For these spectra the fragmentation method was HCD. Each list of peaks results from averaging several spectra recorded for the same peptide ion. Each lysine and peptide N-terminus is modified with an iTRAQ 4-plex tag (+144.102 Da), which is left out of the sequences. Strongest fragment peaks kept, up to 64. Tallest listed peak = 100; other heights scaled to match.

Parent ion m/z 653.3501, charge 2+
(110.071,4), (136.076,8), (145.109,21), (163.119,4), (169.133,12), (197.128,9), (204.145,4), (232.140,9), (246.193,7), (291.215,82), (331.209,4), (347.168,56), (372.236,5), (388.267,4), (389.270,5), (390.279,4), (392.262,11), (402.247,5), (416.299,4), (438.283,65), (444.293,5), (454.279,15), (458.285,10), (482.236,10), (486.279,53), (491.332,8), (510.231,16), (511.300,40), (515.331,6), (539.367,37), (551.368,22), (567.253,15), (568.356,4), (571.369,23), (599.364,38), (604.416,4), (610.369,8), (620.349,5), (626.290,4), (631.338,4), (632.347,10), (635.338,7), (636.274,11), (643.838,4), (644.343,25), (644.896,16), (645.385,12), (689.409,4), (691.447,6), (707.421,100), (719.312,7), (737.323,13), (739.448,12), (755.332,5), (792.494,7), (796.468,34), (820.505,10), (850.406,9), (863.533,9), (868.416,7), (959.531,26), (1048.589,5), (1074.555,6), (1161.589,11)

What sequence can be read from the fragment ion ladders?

The precursor's neutral mass is 1304.686 Da, given m/z 653.3501 and charge 2+.

With water plus a proton (19.018) as the starting point, the y ladder from the C-terminus reads:
y1 291.215: +272.197 = K(+144.10)
y2 438.283: +147.068 = F
y3 551.368: +113.085 = L/I
y5 739.448: +188.080 = a gap (could be G + M, or S + T, in either order)
y6 796.468: +57.020 = G
y7 959.531: +163.063 = Y
y8 1074.555: +115.024 = D
Spacing between the final y ion and MH+: 231.14 = S with the terminal +144.10

Reading the b ions from the N-terminus, with a proton (1.007) as the start:
b1 232.140: +231.133 = S with the terminal +144.10
b2 347.168: +115.028 = D
b3 510.231: +163.063 = Y
b4 567.253: +57.022 = G
b6 755.332: +188.079 = a gap (could be G + M, or S + T, in either order)
b7 868.416: +113.084 = L/I
Taking water and the last b ion from MH+ leaves 419.27 = a gap (could be F + K(+144.10), in either order)

These singly charged ions give only part of the sequence: SDYG[188.079]LFK. Leu and Ile weigh the same, so both are written L.

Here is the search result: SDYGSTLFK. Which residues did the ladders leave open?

188.079 Da is ST, whose residues add up to 188.080.
Calculated mass 1304.686 Da; observed 1304.686 Da.

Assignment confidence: 0.99
Annotation: 136.076 = Y immonium, 145.109 = tag ion, 204.145 = a1, 232.140 = b1, 291.215 = y1, 347.168 = b2, 438.283 = y2, 482.236 = a3, 510.231 = b3, 551.368 = y3, 567.253 = b4, 636.274 = b5-18, 644.343 = p-18^2, 737.323 = b6-18, 739.448 = y5, 755.332 = b6, 796.468 = y6, 850.406 = b7-18, 868.416 = b7, 959.531 = y7, 1074.555 = y8